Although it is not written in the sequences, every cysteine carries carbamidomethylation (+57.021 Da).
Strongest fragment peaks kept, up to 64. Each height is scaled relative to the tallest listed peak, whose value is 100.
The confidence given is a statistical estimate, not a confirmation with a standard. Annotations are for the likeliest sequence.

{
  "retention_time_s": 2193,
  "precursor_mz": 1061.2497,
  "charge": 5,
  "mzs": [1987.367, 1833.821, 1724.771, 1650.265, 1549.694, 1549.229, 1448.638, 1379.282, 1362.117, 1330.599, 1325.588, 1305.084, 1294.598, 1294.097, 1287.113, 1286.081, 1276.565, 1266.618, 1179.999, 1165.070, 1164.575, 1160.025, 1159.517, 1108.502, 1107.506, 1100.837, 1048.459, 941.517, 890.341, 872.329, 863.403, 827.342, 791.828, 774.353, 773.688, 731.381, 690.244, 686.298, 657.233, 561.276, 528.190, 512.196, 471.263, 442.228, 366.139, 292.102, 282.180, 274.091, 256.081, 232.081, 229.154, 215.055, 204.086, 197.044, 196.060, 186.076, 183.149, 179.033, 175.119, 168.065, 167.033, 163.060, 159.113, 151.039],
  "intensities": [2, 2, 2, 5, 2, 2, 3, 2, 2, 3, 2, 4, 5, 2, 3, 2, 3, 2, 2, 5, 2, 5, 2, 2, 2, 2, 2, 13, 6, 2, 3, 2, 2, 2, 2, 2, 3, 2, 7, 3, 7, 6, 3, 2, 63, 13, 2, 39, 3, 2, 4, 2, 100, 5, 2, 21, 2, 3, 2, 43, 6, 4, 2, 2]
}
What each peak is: none
Call: not identified

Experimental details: Protein digestion was performed with trypsin. The fragmentation method was HCD.